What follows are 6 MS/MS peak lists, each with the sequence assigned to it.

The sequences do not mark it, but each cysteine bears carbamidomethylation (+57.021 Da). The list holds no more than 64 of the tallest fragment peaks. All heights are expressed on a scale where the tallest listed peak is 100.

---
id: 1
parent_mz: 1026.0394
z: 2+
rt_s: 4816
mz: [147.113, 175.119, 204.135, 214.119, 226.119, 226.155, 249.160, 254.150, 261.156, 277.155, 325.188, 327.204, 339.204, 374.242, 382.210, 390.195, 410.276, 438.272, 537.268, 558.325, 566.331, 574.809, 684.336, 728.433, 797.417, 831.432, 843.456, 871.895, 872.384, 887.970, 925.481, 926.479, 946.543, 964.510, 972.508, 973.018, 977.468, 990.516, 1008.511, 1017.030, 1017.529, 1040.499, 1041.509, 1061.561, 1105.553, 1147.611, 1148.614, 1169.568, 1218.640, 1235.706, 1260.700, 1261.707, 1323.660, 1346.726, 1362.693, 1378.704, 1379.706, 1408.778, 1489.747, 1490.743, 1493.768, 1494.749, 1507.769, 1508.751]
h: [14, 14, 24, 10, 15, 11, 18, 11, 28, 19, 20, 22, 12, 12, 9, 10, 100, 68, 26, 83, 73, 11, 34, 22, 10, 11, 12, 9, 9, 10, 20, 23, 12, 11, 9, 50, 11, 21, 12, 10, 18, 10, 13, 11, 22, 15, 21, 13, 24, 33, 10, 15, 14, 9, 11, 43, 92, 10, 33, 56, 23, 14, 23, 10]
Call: LYLNSNKLDFDGLPSGIGK
Posterior probability: 90%
Alternatives: nothing close
Formula: C93H147N23O29
Share of listed intensity explained: 27%
Fragment assignments: y(1) (147.113); y(2) (204.135); a(2) (249.160); b(2) (277.155); y(4) (374.242); y(6) (558.325); y(8) (728.433); y(16)^2 (831.432); y(9) (843.456); y(17)^2 (887.970); b(8) (946.543); y(10)-H2O (972.508); y(10) (990.516); precursor-H2O^2 (1017.030); precursor-NH3^2 (1017.529); b(9) (1061.561); y(11) (1105.553); y(12) (1218.640); b(11) (1323.660); y(13) (1346.726); b(13) (1493.768)

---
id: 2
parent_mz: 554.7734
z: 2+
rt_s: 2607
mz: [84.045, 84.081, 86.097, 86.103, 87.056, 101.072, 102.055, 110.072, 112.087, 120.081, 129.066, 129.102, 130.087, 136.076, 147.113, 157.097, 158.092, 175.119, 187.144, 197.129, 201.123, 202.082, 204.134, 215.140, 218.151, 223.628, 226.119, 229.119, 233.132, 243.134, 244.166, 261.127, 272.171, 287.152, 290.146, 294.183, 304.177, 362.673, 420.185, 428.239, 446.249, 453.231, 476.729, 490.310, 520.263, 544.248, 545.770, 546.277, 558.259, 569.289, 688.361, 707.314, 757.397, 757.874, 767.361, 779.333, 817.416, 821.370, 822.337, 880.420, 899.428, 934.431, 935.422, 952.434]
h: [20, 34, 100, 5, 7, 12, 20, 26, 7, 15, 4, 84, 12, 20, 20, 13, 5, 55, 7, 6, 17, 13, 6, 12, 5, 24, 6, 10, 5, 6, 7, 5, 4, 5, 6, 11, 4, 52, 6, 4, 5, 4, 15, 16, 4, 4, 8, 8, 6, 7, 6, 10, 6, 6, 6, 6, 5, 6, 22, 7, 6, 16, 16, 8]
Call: GVIDYDRDR
Posterior probability: 99%
Alternatives: nothing close
Formula: C46H73N15O17
Share of listed intensity explained: 54%
Fragment assignments: immonium L/I (86.097); immonium R-NH3 (112.087); a(2) (129.102); immonium Y (136.076); b(2) (157.097); y(1)-NH3 (158.092); y(1) (175.119); internal ID-CO (201.123); internal ID (229.119); y(2) (290.146); y(5)^2 (362.673); y(6)^2 (420.185); y(3)-H2O (428.239); y(3) (446.249); y(7)^2 (476.729); y(4)-NH3 (544.248); precursor-H2O^2 (545.770); y(5)-NH3 (707.314); y(6)-NH3 (822.337); b(8) (934.431); y(7)-NH3 (935.422)

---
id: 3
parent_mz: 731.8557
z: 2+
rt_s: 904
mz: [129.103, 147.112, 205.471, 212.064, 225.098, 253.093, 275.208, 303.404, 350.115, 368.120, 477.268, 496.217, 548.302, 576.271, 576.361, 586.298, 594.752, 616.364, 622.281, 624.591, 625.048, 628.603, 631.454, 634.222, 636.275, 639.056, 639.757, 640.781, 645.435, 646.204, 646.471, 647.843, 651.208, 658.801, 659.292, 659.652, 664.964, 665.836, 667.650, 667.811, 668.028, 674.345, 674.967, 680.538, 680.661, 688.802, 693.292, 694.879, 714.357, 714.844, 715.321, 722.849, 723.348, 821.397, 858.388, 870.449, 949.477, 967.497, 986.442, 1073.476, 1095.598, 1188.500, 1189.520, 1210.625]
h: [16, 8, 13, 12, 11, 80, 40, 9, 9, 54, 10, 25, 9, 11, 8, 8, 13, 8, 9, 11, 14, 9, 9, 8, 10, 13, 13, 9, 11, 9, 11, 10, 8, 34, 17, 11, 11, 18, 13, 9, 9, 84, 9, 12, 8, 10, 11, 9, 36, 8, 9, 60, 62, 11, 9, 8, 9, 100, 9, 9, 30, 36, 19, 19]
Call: DHDKPHQQSDKK
Posterior probability: 99%
Alternatives: nothing close
Formula: C60H95N21O22
Share of listed intensity explained: 65%
Fragment assignments: y(1)-H2O (129.103); y(1) (147.112); a(2) (225.098); b(2) (253.093); y(2) (275.208); b(3)-H2O (350.115); b(3) (368.120); y(4) (477.268); b(4) (496.217); y(9)^2 (548.302); b(10)^2 (594.752); b(11)^2 (658.801); y(11)-NH3^2 (665.836); y(11)^2 (674.345); internal PHQQSD (693.292); precursor-H2O^2 (722.849); precursor-NH3^2 (723.348); b(7) (858.388); y(7) (870.449); y(8)-H2O (949.477); y(8) (967.497); b(8) (986.442); b(9) (1073.476); y(9) (1095.598); b(10) (1188.500); y(10) (1210.625)

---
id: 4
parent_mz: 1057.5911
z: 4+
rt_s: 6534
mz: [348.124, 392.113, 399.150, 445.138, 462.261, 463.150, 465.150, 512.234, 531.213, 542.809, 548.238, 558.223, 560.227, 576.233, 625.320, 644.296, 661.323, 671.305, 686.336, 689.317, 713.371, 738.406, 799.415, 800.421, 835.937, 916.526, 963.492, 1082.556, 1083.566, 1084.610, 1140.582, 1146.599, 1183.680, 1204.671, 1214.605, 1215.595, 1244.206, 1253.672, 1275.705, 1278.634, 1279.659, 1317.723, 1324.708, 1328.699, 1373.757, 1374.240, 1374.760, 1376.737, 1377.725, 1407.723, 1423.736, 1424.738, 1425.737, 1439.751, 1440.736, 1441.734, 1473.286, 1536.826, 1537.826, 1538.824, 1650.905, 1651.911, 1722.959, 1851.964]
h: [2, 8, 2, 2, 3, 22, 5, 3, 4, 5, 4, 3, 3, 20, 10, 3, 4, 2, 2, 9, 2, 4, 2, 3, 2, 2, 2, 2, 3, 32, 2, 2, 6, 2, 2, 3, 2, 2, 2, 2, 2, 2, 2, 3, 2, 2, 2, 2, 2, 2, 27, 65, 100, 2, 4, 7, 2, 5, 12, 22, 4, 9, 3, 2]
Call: ILEKENVADQIAFQAAGGLTALEHILQAVVPATNVNTVLR
Posterior probability: 90%
Alternatives: nothing close
Formula: C188H312N52O58
Share of listed intensity explained: 12%
Fragment assignments: y(10)^2 (542.809); b(14)^2 (800.421); b(15)^2 (835.937); y(8) (916.526); y(10) (1084.610); b(10) (1140.582); y(11) (1183.680); b(11) (1253.672); b(12) (1324.708); b(28)^2 (1473.286)

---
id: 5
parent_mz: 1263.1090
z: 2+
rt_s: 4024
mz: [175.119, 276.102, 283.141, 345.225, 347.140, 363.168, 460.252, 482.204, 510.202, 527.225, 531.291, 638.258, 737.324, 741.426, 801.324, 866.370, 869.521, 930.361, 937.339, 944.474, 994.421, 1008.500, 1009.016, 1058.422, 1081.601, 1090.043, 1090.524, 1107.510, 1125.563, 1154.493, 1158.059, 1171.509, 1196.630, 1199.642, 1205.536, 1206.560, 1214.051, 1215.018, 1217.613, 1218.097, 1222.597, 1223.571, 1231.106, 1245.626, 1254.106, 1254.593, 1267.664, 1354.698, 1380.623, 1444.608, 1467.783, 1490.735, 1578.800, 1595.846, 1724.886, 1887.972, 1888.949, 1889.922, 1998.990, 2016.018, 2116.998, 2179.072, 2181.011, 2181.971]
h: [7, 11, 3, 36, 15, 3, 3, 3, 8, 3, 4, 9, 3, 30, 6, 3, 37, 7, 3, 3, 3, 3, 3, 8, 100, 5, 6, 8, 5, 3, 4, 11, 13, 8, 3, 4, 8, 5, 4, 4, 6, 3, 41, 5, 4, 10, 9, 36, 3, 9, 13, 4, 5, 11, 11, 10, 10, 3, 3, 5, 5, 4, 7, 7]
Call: M(+15.99)QAYQYEQISADPDKPLADGIR
Posterior probability: 99%
Alternatives: nothing close
Formula: C109H169N29O38S
Share of listed intensity explained: 81%
Fragment assignments: y(1) (175.119); b(2) (276.102); b(3)-CH4SO (283.141); y(3) (345.225); b(3) (347.140); internal QAY (363.168); y(4) (460.252); a(4) (482.204); b(4) (510.202); y(5) (531.291); b(5) (638.258); b(6)-CH4SO (737.324); y(7) (741.426); b(6) (801.324); b(7)-CH4SO (866.370); y(8) (869.521); b(7) (930.361); y(17)^2 (944.474); y(18)^2 (1008.500); b(8) (1058.422); y(10) (1081.601); y(19)^2 (1090.043); b(9)-CH4SO (1107.510); y(20)^2 (1125.563); b(9)-NH3 (1154.493); b(9) (1171.509); y(11) (1196.630); precursor-CH4SO^2 (1231.106); precursor-H2O^2 (1254.106); precursor-NH3^2 (1254.593); y(12) (1267.664); y(13) (1354.698); b(12) (1444.608); y(14) (1467.783); y(15)-NH3 (1578.800); y(15) (1595.846); y(16) (1724.886); y(18)-NH3 (1998.990); y(18) (2016.018); b(19)-CH4SO (2116.998); y(19) (2179.072)

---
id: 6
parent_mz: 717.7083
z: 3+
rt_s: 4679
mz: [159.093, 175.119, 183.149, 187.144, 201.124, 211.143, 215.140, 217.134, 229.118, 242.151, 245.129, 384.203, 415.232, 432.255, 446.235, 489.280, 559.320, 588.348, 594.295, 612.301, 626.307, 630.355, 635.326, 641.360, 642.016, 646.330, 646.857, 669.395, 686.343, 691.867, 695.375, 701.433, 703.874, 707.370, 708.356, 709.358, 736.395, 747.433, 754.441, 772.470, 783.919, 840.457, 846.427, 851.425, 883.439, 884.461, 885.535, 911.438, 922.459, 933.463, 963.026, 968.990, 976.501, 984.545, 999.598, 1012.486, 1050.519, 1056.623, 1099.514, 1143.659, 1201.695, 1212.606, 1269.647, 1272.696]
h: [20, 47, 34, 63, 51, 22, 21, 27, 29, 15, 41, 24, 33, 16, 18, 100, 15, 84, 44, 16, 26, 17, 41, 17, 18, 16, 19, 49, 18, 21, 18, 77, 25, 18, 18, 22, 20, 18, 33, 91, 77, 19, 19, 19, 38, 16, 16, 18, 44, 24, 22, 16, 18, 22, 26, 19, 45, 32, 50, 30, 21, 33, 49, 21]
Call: TLPLENASILSEGSLQEGHR
Posterior probability: 90%
Alternatives: nothing close
Formula: C91H151N27O33
Share of listed intensity explained: 16%
Fragment assignments: y(1) (175.119); a(2) (187.144); b(2) (215.140); y(5) (626.307); y(18)^3 (646.330); y(8) (883.439); y(18)^2 (968.990); y(9) (1012.486); y(10) (1099.514); y(11) (1212.606)

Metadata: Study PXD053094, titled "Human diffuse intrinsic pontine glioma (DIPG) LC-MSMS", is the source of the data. Derived from Homo sapiens. Recorded for this sample: material: anti-Flag immunoprecipitate from whole-cell lysate; extract: Flag affinity pull-down, SDS-PAGE gel bands. Protease for the digest: trypsin. Tandem mass spectra were obtained on Q Exactive HF by means of HCD fragmentation.